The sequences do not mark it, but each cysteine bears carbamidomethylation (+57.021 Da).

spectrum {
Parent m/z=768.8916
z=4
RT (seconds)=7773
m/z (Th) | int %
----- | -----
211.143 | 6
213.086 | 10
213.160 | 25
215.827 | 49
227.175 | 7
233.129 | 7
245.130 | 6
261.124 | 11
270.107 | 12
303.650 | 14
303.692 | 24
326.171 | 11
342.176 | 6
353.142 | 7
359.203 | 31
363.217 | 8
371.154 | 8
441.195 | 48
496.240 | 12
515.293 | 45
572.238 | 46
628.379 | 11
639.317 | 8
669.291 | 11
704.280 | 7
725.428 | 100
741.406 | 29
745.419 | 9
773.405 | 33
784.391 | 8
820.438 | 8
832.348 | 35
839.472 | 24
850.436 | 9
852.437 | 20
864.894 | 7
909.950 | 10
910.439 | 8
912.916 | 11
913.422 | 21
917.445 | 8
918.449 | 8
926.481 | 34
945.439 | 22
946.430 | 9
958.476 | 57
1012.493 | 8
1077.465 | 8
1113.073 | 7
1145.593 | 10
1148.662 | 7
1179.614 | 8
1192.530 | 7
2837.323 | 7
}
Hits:
1) IVPVEDMPYLPDGTPVDIM[Oxidation]LNPLGVPSR and a sodium ion in place of a proton (+21.982 Da), position not fixed by the fragments, low, 40%
2) anything else, low, 60%
Peak identities: 359.203 [y3], 515.293 [y5], 628.379 [y6], 725.428 [y7], 363.217 [y7²⁺], 839.472 [y8], 773.405 [y14²⁺], 852.437 [y16²⁺], 909.950 [y17²⁺], 958.476 [y18²⁺], 213.160 [b2], 784.391 [b7], 342.176 [y3-NH3], 741.406 [y14-CH4SO²⁺], 820.438 [y16-CH4SO²⁺], 926.481 [y18-CH4SO²⁺], 270.107 [int PDG], 326.171 [int PVE], 371.154 [int PDGT], 441.195 [int PVED], 572.238 [int PVEDM], 669.291 [int PVEDMP]

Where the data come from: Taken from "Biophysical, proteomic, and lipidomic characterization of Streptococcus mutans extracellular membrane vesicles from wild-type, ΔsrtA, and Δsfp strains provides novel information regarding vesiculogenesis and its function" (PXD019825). Source species: Streptococcus mutans serotype C. Recorded for this sample: material: cytoplasmic membrane; medium: Terleckyj defined medium; genotype: wild type. Protein digestion was performed with trypsin. The data come from Q Exactive HF.